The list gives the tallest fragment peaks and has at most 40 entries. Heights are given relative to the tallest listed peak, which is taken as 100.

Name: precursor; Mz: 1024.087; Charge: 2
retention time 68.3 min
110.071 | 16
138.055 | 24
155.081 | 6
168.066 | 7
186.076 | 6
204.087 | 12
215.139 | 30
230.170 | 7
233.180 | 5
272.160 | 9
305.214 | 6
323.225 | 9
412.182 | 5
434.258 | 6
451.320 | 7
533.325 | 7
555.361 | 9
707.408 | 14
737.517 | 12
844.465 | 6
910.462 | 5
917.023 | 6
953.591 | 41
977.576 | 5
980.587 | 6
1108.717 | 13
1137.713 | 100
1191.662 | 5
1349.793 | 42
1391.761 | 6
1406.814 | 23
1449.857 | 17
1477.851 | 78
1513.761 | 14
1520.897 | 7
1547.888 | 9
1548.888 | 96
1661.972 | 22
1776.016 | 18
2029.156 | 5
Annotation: y2 +PV at 215.139 | y3 +G at 272.160 | y10 at 910.462 | b1 +(tmtpro)-K(tmtpro) at 737.517 | b3 +TD at 953.591 | b5 +AL at 1137.713 | b7 +PD at 1349.793 | b8 +G at 1406.814 | b9 +A at 1477.851 | b10 +A at 1548.888 | b11 +L at 1661.972 | b12 +N at 1776.016 | b13(2+) +G at 917.023 | a9 at 1449.857 | a10 at 1520.897 | int(GP) at 155.081 | int(PDGAA) at 412.182 | cleaved tag at 305.214
Candidate peptides:
  (tmtpro)-K(tmtpro)TDALPDGAALNGPV 99%
Modifications: a TMTpro tag on the N-terminus and a TMTpro tag on K1
Chemical formula: C78[13C]14H153N19[15N]4O28
Monoisotopic mass: 2046.1607 Da
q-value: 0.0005
Protein's organism: Rattus norvegicus
Order taken from the database: T2-D3, A4-L5, P6-D7, P14-V15

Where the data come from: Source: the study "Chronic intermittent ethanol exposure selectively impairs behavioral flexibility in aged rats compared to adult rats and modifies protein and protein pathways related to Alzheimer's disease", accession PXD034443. The analysed material came from Rattus norvegicus. Conditions of this sample: material: hippocampus; time: aged (70 weeks old at start); tmt mix: ethanol gavage and water gavage rats; fraction: 1. The proteins had been digested by trypsin. MS/MS acquired on Q Exactive HF.